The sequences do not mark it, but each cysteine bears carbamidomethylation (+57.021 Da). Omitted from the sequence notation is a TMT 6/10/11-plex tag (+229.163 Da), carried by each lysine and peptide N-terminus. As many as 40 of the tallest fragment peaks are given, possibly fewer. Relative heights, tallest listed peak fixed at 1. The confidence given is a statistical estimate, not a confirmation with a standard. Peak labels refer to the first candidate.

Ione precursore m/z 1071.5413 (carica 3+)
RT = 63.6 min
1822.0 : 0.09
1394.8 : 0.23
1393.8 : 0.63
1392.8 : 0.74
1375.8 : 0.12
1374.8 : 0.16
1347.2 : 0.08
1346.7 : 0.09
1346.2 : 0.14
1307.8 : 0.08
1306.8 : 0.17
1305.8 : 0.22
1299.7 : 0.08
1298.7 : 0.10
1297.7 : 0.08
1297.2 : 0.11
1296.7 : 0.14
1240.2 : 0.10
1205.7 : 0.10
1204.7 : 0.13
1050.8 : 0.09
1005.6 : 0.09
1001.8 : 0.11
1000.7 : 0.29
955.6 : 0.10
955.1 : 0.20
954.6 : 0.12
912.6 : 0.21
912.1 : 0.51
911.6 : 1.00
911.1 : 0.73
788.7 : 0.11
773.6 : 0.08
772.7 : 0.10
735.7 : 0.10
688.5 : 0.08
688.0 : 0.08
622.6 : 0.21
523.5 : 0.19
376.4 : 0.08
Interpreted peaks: 376.4 [y1]; 523.5 [y2]; 622.6 [y3]; 735.7 [y4]; 911.1 [y13++]; 954.6 [y14++]; 1050.8 [y6]; 1204.7 [b8]; 1205.7 [b8 isotope]; 1305.8 [b9]; 1306.8 [b9 isotope]; 1374.8 [b10-H2O]; 1392.8 [b10]; 1393.8 [b10 isotope]
Possible peptides:
  YYIYN[+0.9840]GSLTSPPCTDTVEWIVFK: more likely than not
Precursor neutral mass: 3211.602 Da

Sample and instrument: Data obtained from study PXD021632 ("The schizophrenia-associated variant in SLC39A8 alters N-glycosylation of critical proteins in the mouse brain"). Sample source (organism): Mus musculus. Conditions of this sample: material: cerebral cortex; time: adult; extract: N-glycopeptides (HILIC and multi-lectin enrichment, PNGase F deglycosylated); fraction: 13. The digest was prepared with trypsin. Instrument and fragmentation method: Orbitrap Fusion Lumos, CID. Expect fragment mass errors of up to 0.5 m/z.